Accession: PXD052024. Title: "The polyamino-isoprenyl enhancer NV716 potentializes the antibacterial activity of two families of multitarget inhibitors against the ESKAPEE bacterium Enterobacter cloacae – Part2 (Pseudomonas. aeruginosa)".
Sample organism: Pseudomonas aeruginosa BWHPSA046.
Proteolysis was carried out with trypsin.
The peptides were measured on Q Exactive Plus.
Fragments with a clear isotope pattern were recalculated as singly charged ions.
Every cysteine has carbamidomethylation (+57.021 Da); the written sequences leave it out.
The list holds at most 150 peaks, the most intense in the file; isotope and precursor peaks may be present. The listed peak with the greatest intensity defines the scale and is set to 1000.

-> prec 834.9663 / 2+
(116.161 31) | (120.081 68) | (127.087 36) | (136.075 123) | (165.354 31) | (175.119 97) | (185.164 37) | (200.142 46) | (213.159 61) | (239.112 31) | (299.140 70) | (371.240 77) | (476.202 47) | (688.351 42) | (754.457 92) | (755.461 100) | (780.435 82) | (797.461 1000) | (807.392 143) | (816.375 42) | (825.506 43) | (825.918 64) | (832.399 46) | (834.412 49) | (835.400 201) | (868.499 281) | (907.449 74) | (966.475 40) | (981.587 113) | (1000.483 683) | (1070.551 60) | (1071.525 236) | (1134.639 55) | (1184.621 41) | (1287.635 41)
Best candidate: VISSTEALAPGSLPK[Carbamyl]R, unlikely, 35% / none of these, likely, 65%
Measured neutral mass: 1667.918 Da
Ions assigned: 797.46 -> y7; 868.50 -> y8; 981.59 -> y9; 175.12 -> y1; 780.44 -> y7-17; 213.16 -> b2; 688.35 -> b7; 185.16 -> a2